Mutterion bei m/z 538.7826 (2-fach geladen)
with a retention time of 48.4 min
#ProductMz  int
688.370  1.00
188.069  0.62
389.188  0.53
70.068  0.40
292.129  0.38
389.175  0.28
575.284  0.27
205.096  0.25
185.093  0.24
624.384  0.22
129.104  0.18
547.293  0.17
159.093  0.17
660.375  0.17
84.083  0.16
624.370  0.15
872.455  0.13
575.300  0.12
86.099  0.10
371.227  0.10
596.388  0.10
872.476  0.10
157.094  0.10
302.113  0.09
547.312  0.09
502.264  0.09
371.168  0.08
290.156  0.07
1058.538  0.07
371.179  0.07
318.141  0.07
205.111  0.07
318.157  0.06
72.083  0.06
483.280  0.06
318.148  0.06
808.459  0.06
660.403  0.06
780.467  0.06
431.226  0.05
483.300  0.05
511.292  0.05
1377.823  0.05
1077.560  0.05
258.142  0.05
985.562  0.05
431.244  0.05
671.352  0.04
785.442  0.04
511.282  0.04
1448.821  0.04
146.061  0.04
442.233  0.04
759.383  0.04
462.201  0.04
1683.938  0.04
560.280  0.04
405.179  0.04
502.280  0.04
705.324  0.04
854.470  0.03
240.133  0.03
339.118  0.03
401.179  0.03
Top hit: KEM[Oxidation]GIIPSW
Conf.: 99%
Modified residues: oxidation on M3
Monoisotopic mass: 1075.5372 Da
Precursor error: +12.5 ppm
Share of listed intensity explained: 42%
Cleavages seen: 7 of 8
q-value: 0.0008
Taxon: Homo sapiens
Precursor neutral mass: 1075.551 Da
Stretches of unproven order: K1-E2
Explained peaks:
y1 205.10
y2 292.13
y4 502.26
b2 258.14
b3 405.18
b4 462.20
b5 575.28
b6 688.37
b8 872.46
y3-H2O 371.17
b2-H2O 240.13
b6-CH4SO 624.37
b8-CH4SO 808.46
a5 547.29
a6 660.38
int. PS 185.09
int. M[Oxidation]GI 318.15
imm(W) 159.09

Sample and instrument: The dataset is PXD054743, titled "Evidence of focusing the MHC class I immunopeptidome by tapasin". The material is from Homo sapiens. Sample conditions: strain: LCL 721.220; material: B-lymphoblast cell line; genotype: HLA-B*44:02 with tapasin; extract: MHC class I immunoaffinity purified peptides, acid eluted; fraction: 7. The peptides were measured without protease digestion. MS instrument: TripleTOF 5600.